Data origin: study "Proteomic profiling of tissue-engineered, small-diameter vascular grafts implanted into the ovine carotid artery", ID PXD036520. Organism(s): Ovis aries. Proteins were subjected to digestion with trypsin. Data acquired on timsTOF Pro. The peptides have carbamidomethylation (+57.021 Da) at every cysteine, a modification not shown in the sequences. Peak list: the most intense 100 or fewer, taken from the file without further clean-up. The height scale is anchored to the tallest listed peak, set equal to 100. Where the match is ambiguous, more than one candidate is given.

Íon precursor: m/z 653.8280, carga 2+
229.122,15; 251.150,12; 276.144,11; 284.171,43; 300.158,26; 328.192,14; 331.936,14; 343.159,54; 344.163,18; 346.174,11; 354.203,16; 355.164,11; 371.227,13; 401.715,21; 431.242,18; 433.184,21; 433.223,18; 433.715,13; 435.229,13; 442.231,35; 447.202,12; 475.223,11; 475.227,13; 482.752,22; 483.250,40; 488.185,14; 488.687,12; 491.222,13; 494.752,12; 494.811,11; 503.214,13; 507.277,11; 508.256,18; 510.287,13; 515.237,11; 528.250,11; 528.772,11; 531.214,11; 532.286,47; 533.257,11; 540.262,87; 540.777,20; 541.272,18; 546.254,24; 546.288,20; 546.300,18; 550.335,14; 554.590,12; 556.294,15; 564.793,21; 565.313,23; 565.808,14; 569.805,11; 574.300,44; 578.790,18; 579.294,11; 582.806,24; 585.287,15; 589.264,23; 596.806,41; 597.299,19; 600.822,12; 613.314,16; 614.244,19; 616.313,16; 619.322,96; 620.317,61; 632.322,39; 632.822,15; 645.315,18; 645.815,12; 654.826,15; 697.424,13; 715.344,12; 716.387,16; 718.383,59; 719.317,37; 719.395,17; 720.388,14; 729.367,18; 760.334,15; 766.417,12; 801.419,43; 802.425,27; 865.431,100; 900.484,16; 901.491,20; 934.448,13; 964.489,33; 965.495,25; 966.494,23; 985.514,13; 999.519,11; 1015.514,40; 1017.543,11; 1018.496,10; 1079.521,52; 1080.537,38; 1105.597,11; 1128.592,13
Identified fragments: {"865.431": "y7", "619.322": "y5", "540.262": "y9^2", "718.383": "y6", "343.159": "b3", "1079.521": "y9", "532.286": "y4", "284.171": "y2", "596.806": "y10^2", "442.231": "b4", "964.489": "y8", "965.495": "y8 M+1", "589.264": "b5", "966.494": "y8 M+2", "482.752": "y8^2", "431.242": "y3", "433.223": "y7^2", "645.315": "precursor-NH3^2", "344.163": "b3 M+1", "645.815": "precursor-NH3^2 M+1", "475.223": "internal-LDVM[+15.9949]"}
Proposed peptide: [+43.0058]-ALDVM[+15.9949]VSTFHK, probability 90%
Chemical formula: C57H91N15O18S; Calculated monoisotopic mass: 1305.6387 Da; Cleavages seen: 9 of 10; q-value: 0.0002; Neutral mass: 1305.641 Da; Residues whose order the peaks leave open: H10-K11